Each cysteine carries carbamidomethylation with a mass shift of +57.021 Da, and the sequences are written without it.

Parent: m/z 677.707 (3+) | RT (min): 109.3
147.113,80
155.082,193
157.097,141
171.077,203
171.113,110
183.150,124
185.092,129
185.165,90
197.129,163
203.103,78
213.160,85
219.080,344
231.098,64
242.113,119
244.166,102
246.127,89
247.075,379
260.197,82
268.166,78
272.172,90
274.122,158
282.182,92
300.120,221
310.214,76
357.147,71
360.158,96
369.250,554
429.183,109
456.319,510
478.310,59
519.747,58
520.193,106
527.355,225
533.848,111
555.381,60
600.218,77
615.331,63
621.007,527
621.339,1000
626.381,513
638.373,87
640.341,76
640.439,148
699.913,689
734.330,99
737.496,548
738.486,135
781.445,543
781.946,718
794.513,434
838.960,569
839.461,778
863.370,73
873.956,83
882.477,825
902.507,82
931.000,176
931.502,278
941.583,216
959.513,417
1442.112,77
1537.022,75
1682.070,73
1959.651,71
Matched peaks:
621.34,y16³⁺ iso1
882.48,y15²⁺
839.46,y14²⁺ iso1
781.95,y13²⁺ iso1
699.91,y12²⁺
838.96,y14²⁺
781.45,y13²⁺
621.01,y16³⁺
626.38,y11²⁺
959.51,y17²⁺
931.50,y16²⁺ iso1
300.12,int PSD
931.00,y16²⁺
242.11,int GPS
171.11,b2
272.17,y2
638.37,y5-NH3
873.96,y15-NH3²⁺
268.17,b3
Leading candidate: LGPSDYFGEIALLLNRPR
Confidence in the match: 0.90
Modified residues: none
Molecular formula: C93H147N25O26
Monoisotopic mass: 2030.0949 Da
Explained intensity: 53%
Cleavages seen: 8 of 17
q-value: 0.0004
Source protein: cAMP-dependent protein kinase type I-beta regulatory subunit (Prkar1b, P12849)
Residues: 318-335
Taxon: Mus musculus
Observed mass: 2030.099 Da

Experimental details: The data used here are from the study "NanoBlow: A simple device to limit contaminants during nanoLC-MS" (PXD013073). The sample is from Mus musculus. Cleaved with trypsin. Recorded with HCD fragmentation (instrument: Q Exactive).